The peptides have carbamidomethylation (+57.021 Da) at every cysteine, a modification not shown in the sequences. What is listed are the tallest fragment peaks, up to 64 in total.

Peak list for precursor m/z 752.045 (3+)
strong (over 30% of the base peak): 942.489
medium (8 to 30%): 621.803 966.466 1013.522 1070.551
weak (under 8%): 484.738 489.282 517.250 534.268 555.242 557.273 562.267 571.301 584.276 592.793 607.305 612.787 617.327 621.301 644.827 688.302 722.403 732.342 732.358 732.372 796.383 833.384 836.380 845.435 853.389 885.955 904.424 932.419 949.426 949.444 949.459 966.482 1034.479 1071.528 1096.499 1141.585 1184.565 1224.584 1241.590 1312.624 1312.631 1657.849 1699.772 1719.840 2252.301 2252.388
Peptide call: VSNNFGSFLFAGAPLDNDQIK [99%]
PTMs: none | Elemental formula: C102H152N26O32 | Explained intensity: 66% | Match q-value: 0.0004 | Protein: Uncharacterized protein (A0A6M4B9K2) | Measured neutral mass: 2253.113 Da | Cleavage: one end was not made by the enzyme | Residues the ladder does not order: V1-F5, G6-F8, N17-K21
Explained peaks: 617.327 [y5] | 732.358 [y6] | 845.435 [y7] | 942.489 [y8] | 1013.522 [y9] | 1070.551 [y10] | 1141.585 [y11] | 571.301 [y11^2] | 644.827 [y12^2] | 562.267 [b5] | 853.389 [b8] | 966.466 [b9] | 1184.565 [b11] | 1241.590 [b12] | 1312.631 [b13] | 688.302 [b7-H2O] | 949.444 [b9-NH3] | 1096.499 [b10-NH3] | 1224.584 [b12-NH3] | 534.268 [a5] | 555.242 [int(PLDND)]

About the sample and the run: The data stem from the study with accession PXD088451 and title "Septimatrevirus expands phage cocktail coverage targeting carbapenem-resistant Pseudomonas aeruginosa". Proteins extracted in SDT buffer at 95°C, FASP digestion with trypsin, peptides extracted with formic acid/acetonitrile into PEG-preloaded vials; nanoLC (RSLC, 2-column, 108 min) DDA on timsTOF HT. Digestion was done with trypsin. Mass spectrometer: timsTOF HT.